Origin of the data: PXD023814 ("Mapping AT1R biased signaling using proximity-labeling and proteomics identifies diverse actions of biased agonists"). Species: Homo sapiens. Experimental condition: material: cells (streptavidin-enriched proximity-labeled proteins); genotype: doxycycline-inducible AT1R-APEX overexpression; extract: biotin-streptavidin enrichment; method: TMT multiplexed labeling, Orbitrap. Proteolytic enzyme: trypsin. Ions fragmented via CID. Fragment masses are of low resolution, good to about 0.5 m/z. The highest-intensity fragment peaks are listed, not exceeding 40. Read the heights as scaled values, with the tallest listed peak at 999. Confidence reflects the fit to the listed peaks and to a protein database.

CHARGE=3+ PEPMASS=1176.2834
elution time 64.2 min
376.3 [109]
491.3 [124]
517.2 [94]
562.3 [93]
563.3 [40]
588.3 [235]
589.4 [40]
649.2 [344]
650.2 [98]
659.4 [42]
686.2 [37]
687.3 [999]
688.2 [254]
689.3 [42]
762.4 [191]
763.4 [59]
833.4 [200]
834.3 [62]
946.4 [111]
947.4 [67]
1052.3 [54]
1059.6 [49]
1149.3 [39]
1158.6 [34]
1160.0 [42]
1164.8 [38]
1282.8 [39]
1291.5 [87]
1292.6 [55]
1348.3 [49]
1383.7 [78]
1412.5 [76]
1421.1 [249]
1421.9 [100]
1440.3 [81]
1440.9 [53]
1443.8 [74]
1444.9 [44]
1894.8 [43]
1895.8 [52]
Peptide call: (+229.16)-SEAAVPPWVDTNDEETIQQQILALSADK(+229.16), probability 90%
Theoretical neutral mass: 3525.8245 Da | Intensity explained: 82% | Backbone bonds with an ion: 12 of 27 | Source protein: Synapse-associated protein 1 (SYAP1, Q96A49) | Residues: 120-147 | Observed mass: 3525.828 Da | Order not shown by the fragments: S1-A3, P6-I17
Labelled peaks:
687.3	b5
649.2	y4
688.2	b5 M+1
1421.1	y23 2+
588.3	b4
833.4	y6
762.4	y5
491.3	y2
946.4	y7
376.3	y1
650.2	y4 M+1
517.2	b3
562.3	y3
1291.5	b21 2+
1383.7	b23 2+
1443.8	y11
947.4	y7 M+1
834.3	y6 M+1
763.4	y5 M+1
1059.6	y8
1444.9	y11 M+1
659.4	a5
563.3	y3 M+1
589.4	b4 M+1